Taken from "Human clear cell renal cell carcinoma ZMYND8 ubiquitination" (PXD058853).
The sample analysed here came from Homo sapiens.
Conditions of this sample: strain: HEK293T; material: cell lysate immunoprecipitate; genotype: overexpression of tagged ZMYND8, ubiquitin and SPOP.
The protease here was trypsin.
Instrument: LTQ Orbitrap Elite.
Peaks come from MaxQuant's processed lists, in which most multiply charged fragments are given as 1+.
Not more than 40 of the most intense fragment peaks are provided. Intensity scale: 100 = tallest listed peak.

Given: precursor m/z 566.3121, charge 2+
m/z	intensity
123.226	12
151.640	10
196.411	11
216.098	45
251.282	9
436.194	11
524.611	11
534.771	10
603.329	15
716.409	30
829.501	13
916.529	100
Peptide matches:
1) SQSLLELWR 99%
Molecular formula: C51H82N14O15
Theoretical neutral mass: 1130.6084 Da
Precursor error: +1.1 ppm
Explained intensity: 73%
Bonds covered: 4 of 8
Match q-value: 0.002
Organism: Homo sapiens
What each peak is: 216.098 is b2 | 603.329 is y4 | 716.409 is y5 | 829.501 is y6 | 916.529 is y7